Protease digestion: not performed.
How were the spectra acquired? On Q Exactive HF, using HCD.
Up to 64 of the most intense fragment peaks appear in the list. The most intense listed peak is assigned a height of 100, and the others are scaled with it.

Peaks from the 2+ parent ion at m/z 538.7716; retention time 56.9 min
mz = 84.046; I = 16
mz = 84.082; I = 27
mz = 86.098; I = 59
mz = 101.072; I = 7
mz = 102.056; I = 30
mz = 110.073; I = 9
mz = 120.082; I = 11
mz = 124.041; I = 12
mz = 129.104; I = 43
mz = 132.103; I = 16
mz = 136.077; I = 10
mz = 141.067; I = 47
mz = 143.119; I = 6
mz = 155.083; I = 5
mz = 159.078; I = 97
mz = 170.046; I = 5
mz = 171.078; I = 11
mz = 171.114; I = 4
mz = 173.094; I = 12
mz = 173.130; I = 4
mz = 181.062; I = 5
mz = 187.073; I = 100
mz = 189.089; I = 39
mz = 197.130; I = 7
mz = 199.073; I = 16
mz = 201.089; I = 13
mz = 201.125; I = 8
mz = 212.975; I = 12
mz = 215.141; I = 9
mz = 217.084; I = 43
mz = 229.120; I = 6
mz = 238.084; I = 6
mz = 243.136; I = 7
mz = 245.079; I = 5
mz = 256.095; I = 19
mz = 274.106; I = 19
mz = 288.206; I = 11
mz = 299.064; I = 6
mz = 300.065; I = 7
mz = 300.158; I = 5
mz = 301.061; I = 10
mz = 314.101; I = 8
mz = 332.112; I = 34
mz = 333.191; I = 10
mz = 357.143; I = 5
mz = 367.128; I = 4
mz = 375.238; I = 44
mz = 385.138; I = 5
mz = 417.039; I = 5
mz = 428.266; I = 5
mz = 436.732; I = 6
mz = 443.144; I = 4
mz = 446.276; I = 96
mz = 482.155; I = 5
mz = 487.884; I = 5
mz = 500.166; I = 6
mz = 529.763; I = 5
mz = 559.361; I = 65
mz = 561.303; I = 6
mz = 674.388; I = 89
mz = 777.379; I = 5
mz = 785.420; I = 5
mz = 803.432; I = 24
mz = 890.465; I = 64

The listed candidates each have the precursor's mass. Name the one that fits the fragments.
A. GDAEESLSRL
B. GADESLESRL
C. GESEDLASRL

Which one? C, GESEDLASRL. Ion types: b and y; matched: 3 for A, 3 for B and 10 for C.

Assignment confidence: 99%
Fragment ions:
| m/z | ion |
|---|---|
| 187.073 | b2 |
| 159.078 | a2 |
| 446.276 | y4 |
| 674.388 | y6 |
| 559.361 | y5 |
| 890.465 | y8 |
| 86.098 | immonium L/I |
| 375.238 | y3 |
| 217.084 | int. ES |
| 189.089 | int. ES-CO |
| 332.112 | int. SED |
| 102.056 | immonium E |
| 803.432 | y7 |
| 256.095 | b3-H2O |
| 274.106 | b3 |
| 199.073 | int. ES-H2O |
| 132.103 | y1 |
| 84.046 | immonium E-H2O |
| 288.206 | y2 |
| 314.101 | int. SED-H2O |
| 201.125 | int. DL-CO |
| 436.732 | y8-H2O++ |
| 229.120 | int. DL |
| 500.166 | b5-H2O |
| 785.420 | y7-H2O |
| 428.266 | y4-H2O |
| 529.763 | parent-H2O++ |
| 385.138 | b4-H2O |
| 245.079 | int. ED |
| 300.158 | int. DLA |